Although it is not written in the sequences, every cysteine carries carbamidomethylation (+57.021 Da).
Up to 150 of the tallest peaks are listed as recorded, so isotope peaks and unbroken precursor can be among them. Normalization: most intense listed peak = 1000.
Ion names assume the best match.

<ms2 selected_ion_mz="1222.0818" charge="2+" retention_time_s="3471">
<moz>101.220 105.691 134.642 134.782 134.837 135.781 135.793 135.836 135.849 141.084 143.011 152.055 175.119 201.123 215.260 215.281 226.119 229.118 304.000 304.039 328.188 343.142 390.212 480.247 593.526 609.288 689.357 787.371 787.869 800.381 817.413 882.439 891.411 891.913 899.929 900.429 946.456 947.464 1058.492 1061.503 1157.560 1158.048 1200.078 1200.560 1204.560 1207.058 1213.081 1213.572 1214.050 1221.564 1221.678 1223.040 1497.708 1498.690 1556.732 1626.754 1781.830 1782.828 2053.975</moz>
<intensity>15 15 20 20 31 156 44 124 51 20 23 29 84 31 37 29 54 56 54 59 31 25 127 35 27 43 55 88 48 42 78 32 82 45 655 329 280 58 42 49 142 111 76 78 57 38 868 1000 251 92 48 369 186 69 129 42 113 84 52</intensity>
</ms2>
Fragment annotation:
  175.119 y1
  390.212 y3
  689.357 y6
  817.413 y7
  946.456 y8
  1061.503 y9
  609.288 y10^2+
  787.371 y13^2+
  899.929 y15^2+
  1058.492 y18^2+
  1157.560 y20^2+
  229.118 b2
  328.188 b3
  1497.708 b13
  1626.754 b14
  2053.975 b18
  800.381 y7-NH3
  1200.560 y10-NH3
  1556.732 y13-NH3
  1781.830 y15-NH3
  891.411 y15-NH3^2+
  201.123 a2
  1213.081 precursor-H2O^2+
  226.119 internal PQ
  787.869 y13^2+ isotope
  891.913 y15-NH3^2+ isotope
  900.429 y15^2+ isotope
  947.464 y8 isotope
  1213.572 precursor-H2O^2+ isotope
  1782.828 y15-NH3 isotope
Proposed sequence: EVVSTEPQPQMRDEQGLEQSR - 0.99
Mods: none | Mass error: +1.9 ppm | Share of listed intensity explained: 72% | Backbone bonds with an ion: 12 of 20 | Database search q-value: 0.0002 | Source protein: Cell division protein FtsZ (ftsZ, A0AAI8QHS6) | Position in protein: 326-346 | Taxon: Helicobacter cinaedi

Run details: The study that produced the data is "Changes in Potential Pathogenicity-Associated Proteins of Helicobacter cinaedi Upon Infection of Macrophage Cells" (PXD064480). Sample from Helicobacter cinaedi CCUG 18818 = ATCC BAA-847. Sample details: strain: ATCC BAA-847. The peptides come from proteins digested with trypsin. The mass spectrometer was Q Exactive HF.